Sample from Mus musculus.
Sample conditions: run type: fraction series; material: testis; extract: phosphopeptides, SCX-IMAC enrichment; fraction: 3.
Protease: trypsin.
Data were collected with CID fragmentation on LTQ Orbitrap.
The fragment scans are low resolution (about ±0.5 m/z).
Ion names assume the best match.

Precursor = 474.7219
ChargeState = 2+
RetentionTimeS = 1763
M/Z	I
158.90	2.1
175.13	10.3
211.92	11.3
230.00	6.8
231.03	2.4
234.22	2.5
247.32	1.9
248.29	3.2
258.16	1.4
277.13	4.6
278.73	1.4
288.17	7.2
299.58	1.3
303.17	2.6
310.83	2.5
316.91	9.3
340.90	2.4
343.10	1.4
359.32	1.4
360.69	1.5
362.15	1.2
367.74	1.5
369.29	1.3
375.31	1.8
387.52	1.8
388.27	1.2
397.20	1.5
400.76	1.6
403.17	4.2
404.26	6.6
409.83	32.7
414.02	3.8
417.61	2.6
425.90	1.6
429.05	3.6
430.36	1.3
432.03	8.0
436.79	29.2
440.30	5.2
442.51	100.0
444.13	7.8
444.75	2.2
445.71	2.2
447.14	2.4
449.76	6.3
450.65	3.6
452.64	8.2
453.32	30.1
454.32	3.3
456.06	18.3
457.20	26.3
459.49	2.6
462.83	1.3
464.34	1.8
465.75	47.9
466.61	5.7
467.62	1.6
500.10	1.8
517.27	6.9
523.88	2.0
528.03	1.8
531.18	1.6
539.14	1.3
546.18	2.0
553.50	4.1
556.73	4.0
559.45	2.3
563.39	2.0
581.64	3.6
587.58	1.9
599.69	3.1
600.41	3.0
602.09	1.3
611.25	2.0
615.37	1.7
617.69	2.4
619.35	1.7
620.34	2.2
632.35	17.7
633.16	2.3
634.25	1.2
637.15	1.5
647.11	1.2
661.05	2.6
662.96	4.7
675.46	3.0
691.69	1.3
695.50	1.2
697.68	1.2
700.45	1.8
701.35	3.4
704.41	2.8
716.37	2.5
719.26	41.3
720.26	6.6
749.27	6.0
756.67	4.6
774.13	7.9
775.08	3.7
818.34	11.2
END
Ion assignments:
y1 +R 175.13
y2 +I 288.17
y3 +D 403.17
y4 +N 517.27
y5 +D 632.35
y6 +S 719.26
y7 +V 818.34
y7 2+ 409.83
b2 +[+43.0058]-SV 230.00
b4 +SD 432.03
b6 +ND 661.05
b7 +I 774.13
y6-H2O 701.35
b2-H2O 211.92
b4-H2O 414.02
b3 or y5 2+ 316.91
precursor-H2O 2+ 465.75
y6 isotope 720.26
b7 isotope 775.08
Peptide call: [+43.0058]-SVSDNDIR
Assignment confidence: 85%
Next best: another sequence or form (prob. 15%)
Mods: carbamylation on the N-terminus
Chemical formula: C36H61N13O17
Theoretical neutral mass: 947.4308 Da
Precursor mass error: -1.7 ppm
Bond coverage: 7 of 7
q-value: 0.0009
Protein's organism: Mus musculus
Order taken from the database: none